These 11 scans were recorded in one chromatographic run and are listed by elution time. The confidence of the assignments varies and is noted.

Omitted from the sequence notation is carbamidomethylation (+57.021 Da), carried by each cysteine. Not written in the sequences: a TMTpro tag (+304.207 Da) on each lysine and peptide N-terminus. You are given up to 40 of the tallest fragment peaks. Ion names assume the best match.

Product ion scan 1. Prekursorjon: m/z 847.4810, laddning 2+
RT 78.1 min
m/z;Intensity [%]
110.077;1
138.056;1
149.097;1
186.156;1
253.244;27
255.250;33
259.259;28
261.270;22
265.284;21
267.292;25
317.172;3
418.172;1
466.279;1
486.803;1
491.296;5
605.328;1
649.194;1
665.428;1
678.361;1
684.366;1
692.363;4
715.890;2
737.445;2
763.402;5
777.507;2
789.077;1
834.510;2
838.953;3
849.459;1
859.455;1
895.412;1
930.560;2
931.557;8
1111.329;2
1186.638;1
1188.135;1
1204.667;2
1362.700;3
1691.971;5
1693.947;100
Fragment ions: {"y7^2+": 466.279, "b1": 491.296, "b2": 605.328, "b3": 692.363, "y5": 737.445, "b4": 763.402, "y6": 834.510, "parent-NH3^2+": 838.953, "y7": 931.557, "b9": 1186.638, "parent": 1693.947}
Sequence: WNSAPPASAGK
Confidence: high
Modified residues: only the fixed ones
Cleavages seen: 7 of 10
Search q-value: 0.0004
Order not fixed by the main ion series: A7-A9, G10-K11

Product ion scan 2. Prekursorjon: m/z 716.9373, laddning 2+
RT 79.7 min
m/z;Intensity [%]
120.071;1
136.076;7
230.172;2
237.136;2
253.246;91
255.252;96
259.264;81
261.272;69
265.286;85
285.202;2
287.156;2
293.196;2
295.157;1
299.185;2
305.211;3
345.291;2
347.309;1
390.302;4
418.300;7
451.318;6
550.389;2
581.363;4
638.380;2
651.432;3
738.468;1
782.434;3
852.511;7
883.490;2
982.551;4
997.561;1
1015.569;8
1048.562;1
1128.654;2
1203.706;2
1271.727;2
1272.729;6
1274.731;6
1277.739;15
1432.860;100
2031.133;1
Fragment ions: {"imm(Y)": 136.076, "a1": 390.302, "b1": 418.300, "y1": 451.318, "y2": 550.389, "b2": 581.363, "b3": 638.380, "y3": 651.432, "y4": 738.468, "b5": 782.434, "y6": 852.511, "b6": 883.490, "b7": 982.551, "y7-H2O": 997.561, "y7": 1015.569, "parent": 1432.860}
Sequence: LYGGSTVK
Confidence: high
Modified residues: only the fixed ones
Cleavages seen: 7 of 7
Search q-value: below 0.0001
Order not fixed by the main ion series: none

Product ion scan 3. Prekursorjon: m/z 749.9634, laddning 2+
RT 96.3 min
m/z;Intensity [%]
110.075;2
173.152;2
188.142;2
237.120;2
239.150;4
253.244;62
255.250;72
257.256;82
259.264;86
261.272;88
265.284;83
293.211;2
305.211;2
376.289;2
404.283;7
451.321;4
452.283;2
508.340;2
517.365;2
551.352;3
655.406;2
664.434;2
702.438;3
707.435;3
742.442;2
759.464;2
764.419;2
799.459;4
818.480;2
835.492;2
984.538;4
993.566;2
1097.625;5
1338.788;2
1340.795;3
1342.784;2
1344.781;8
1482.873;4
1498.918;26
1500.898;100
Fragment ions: {"y1": 451.321, "b1": 452.283, "b2": 551.352, "b3": 664.434, "y5": 707.435, "y6-NH3": 818.480, "y6": 835.492, "parent": 1498.918}
Sequence: FVIQGAGAK
Confidence: high
Modified residues: only the fixed ones
Cleavages seen: 5 of 8
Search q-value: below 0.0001
Order not fixed by the main ion series: G5-A8
Probable second peptide in the scan: VLGQGSFGK/2 at m/z 750.96, with y2 508.340, b2 517.365, y3 655.406, y4 742.442, b5 759.464, y5 799.459, y7 984.538, b7 993.566, y8 1097.625

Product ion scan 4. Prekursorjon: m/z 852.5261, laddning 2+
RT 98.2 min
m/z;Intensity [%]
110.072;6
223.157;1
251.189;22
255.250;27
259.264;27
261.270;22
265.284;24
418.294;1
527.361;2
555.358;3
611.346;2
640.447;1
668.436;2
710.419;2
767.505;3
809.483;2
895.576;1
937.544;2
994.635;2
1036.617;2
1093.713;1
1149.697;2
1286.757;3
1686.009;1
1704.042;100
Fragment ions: {"imm(H)": 110.072, "b1": 418.294, "a2": 527.361, "b2": 555.358, "y2": 611.346, "a3": 640.447, "b3": 668.436, "y3": 710.419, "b4": 767.505, "y4": 809.483, "b5": 895.576, "y5": 937.544, "b6": 994.635, "y6": 1036.617, "b7": 1093.713, "y7": 1149.697, "y8": 1286.757, "parent": 1704.042}
Sequence: LHIVQVVCK
Confidence: high
Modified residues: only the fixed ones
Cleavages seen: 7 of 8
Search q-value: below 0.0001
Order not fixed by the main ion series: C8-K9

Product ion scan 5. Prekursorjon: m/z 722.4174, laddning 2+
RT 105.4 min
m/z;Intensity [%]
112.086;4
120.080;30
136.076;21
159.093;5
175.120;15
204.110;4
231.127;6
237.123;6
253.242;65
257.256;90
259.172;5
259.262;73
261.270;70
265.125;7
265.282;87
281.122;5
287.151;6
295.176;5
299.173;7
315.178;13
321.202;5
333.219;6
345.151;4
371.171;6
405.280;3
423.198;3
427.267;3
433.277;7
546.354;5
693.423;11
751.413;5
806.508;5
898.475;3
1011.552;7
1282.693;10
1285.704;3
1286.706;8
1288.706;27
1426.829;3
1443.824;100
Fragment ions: {"imm(R-NH3)": 112.086, "imm(F)": 120.080, "imm(Y)": 136.076, "y1": 175.120, "a1": 405.280, "b1": 433.277, "b2": 546.354, "b3": 693.423, "y6": 751.413, "b4": 806.508, "y7": 898.475, "y8": 1011.552, "parent": 1443.824}
Sequence: QLFLQTYAR
Confidence: high
Modified residues: only the fixed ones
Cleavages seen: 5 of 8
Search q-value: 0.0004
Order not fixed by the main ion series: Q5-A8

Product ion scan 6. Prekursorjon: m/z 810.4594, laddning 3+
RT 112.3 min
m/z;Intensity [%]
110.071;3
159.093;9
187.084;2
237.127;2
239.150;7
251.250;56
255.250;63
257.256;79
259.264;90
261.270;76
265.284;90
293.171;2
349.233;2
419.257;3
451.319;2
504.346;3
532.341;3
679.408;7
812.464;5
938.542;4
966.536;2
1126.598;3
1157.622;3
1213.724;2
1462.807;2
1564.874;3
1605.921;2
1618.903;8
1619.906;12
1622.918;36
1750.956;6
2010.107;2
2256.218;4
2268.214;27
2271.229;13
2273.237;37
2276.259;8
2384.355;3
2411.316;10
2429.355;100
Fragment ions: {"imm(W)": 159.093, "b1": 419.257, "y1": 451.319, "a2": 504.346, "b2": 532.341, "b3": 679.408, "a5": 938.542, "b5": 966.536, "y8": 1564.874, "y9": 1750.956, "parent": 2429.355}
Sequence: NLFWTSYDTNKK
Confidence: high
Modified residues: only the fixed ones
Cleavages seen: 6 of 11
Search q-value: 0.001
Order not fixed by the main ion series: S6-K11

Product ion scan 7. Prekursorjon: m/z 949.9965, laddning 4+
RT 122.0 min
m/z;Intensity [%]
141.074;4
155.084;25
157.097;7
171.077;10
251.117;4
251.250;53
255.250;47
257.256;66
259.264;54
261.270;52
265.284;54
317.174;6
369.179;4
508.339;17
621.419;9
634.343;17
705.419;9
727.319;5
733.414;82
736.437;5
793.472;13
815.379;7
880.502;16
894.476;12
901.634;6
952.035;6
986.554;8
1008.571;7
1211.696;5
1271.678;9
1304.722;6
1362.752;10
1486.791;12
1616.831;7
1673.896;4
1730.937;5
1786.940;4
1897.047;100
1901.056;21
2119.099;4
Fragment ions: {"y2": 508.339, "y3": 621.419, "b4": 634.343, "a5": 705.419, "b5": 733.414, "y5": 793.472, "y6": 880.502, "b8": 986.554, "y7": 1008.571, "y11": 1362.752}
Sequence: GGSQVPGVDTSSTSLGTGSVEVQGPSLQSGDIGK
Confidence: high
Modified residues: only the fixed ones
Cleavages seen: 9 of 33
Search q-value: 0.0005
Order not fixed by the main ion series: G1-Q4, P6-V8, D9-Q23, G24-L27, G30-D31, G33-K34

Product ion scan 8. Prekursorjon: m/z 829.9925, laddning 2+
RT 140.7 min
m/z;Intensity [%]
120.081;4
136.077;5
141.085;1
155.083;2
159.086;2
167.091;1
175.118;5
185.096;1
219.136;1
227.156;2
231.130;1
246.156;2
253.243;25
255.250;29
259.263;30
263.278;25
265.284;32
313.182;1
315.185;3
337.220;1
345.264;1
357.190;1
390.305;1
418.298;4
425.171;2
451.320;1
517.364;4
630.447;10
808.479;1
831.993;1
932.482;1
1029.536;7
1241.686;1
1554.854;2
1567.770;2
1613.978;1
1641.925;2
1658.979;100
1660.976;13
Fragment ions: {"imm(Y)": 136.077, "y1": 175.118, "y2": 246.156, "a1": 390.305, "b1": 418.298, "b2": 517.364, "b3": 630.447, "y8": 932.482, "y9": 1029.536, "y11": 1241.686, "parent": 1658.979}
Sequence: LVLPPYLTPDAR
Confidence: high
Modified residues: only the fixed ones
Cleavages seen: 6 of 11
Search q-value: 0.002
Order not fixed by the main ion series: P5-D10

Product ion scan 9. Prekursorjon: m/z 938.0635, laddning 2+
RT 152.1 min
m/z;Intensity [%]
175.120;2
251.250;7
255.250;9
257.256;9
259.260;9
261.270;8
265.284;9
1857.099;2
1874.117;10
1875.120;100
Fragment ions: {"y1": 175.120, "parent": 1875.120}
Sequence: ITSEALLVTQQLVR
Confidence: low

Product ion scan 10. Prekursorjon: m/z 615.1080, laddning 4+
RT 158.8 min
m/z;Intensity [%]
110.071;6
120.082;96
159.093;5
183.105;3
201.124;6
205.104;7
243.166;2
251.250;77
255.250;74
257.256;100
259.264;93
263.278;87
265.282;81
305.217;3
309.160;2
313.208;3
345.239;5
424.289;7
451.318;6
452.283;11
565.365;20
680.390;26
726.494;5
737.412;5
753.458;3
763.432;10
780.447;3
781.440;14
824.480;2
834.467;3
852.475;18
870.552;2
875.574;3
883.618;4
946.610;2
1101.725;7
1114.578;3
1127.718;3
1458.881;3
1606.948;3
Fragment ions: {"imm(F)": 120.082, "a1": 424.289, "y1": 451.318, "b1": 452.283, "b2": 565.365, "b3": 680.390, "b4-H2O": 763.432, "b4": 781.440, "a5": 824.480, "b5-H2O": 834.467, "b5": 852.475, "y2": 883.618, "y4": 1101.725, "b7": 1114.578, "y7": 1458.881}
Sequence: FLDTAFDLEAFKK
Confidence: very high
Modified residues: only the fixed ones
Cleavages seen: 10 of 12
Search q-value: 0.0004
Order not fixed by the main ion series: L8-E9, A10-F11

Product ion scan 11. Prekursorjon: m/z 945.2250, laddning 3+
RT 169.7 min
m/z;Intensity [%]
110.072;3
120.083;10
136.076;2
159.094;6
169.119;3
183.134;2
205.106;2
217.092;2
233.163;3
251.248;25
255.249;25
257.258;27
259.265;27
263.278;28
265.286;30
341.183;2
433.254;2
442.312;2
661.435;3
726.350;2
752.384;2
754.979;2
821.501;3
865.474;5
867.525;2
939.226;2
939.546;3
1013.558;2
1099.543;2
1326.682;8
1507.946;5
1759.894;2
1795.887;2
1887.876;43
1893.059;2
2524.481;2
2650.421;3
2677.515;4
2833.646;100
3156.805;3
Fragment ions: {"imm(F)": 120.083, "imm(W)": 159.094, "y2^2+": 442.312, "y6^2+": 661.435, "b4": 752.384, "b5": 865.474, "parent-H2O^3+": 939.226, "parent-NH3^3+": 939.546, "b9": 1326.682, "y7": 1507.946}
Sequence: GNEFLFSNLWPLLDKK
Confidence: high
Modified residues: only the fixed ones
Cleavages seen: 5 of 15
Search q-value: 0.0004
Order not fixed by the main ion series: G1-F4, F6-L9, P11-D14

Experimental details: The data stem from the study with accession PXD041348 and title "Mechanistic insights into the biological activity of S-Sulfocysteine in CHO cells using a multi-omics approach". Taxon: Cricetulus griseus. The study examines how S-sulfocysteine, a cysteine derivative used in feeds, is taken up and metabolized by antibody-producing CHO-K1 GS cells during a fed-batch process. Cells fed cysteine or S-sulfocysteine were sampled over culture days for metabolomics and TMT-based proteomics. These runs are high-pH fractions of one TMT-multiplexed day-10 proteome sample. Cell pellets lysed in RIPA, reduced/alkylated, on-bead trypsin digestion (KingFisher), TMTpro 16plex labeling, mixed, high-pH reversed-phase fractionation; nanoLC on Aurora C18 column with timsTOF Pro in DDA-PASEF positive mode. Conditions of this sample: run type: fraction series; strain: CHO-K1 GS; material: cells; extract: tryptic peptides, high pH reversed-phase fraction; fraction: fraction 4. The protease used was trypsin. Spectrometer: timsTOF Pro.